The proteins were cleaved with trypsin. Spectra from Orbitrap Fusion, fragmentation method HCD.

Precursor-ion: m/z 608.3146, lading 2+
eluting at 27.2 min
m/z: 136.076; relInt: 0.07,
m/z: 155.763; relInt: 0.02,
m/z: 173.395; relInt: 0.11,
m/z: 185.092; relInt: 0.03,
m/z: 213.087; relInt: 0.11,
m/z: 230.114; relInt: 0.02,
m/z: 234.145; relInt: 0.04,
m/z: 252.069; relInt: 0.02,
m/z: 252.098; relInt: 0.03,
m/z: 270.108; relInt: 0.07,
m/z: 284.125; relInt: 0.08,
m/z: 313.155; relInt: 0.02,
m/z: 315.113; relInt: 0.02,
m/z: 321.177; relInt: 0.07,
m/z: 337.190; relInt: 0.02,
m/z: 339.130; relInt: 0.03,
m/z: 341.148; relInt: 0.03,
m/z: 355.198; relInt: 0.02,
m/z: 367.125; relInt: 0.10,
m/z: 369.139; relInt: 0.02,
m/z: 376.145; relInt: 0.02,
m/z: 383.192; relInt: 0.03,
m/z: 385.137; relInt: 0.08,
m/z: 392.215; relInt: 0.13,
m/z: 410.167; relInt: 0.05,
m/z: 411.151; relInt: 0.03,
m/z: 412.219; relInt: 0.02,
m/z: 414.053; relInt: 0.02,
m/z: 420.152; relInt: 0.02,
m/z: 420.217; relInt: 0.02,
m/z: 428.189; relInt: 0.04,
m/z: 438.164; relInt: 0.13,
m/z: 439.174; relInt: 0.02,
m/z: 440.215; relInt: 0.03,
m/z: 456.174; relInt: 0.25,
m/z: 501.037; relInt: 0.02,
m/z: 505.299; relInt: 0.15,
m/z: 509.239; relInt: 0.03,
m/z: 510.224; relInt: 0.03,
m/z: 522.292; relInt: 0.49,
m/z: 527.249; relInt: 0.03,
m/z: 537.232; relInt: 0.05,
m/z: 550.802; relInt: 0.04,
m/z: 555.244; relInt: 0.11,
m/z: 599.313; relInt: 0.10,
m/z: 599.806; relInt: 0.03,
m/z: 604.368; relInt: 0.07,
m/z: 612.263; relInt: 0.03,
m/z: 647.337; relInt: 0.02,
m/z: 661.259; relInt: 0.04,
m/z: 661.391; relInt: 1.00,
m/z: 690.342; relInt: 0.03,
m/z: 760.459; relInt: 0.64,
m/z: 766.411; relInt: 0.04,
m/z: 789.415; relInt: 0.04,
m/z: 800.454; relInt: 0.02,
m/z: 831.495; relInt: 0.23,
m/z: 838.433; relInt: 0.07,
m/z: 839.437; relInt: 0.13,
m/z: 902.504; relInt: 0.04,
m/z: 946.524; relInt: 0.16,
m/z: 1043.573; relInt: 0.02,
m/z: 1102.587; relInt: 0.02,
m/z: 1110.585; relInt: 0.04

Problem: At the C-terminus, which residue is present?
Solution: The residue is lysine (K).

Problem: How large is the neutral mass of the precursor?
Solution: The expression (m/z − 1.00728) × 2 evaluates to 1214.615 Da.

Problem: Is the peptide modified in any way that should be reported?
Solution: No, none to report.

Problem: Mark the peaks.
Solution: PD-CO internal (185.092) | PD internal (213.087) | y(2) (234.145) | b(3)-H2O (252.098) | b(3) (270.108) | PDA internal (284.125) | y(3) (321.177) | GPDA internal (341.148) | b(4)-H2O (367.125) | PDAV internal (383.192) | b(4) (385.137) | y(4) (392.215) | b(5)-H2O (438.164) | PDAVG internal (440.215) | b(5) (456.174) | y(5) (505.299) | y(11)++ (522.292) | a(6) (527.249) | b(6)-H2O (537.232) | y(12)++ (550.802) | b(6) (555.244) | parent-H2O++ (599.313) | parent-NH3++ (599.806) | y(6) (604.368) | b(7) (612.263) | y(7) (661.391) | y(8) (760.459) | y(9) (831.495) | y(10) (946.524) | y(11) (1043.573)

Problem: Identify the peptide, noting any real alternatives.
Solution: DGPDAVGVIASSK
Probability correct: 0.99

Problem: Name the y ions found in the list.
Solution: y2, y3, y4, y5, y6, y7, y8, y9, y10, y11 and y12.

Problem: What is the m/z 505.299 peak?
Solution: m/z 505.299 is labelled y(5), which refers to the last 5 residues (IASSK), charge 1+.

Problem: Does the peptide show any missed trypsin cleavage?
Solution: Missed sites: 0.

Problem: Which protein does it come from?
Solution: Putative formate dehydrogenase (FEAC_13830, A0A0D8FUU6), residues 349 to 361.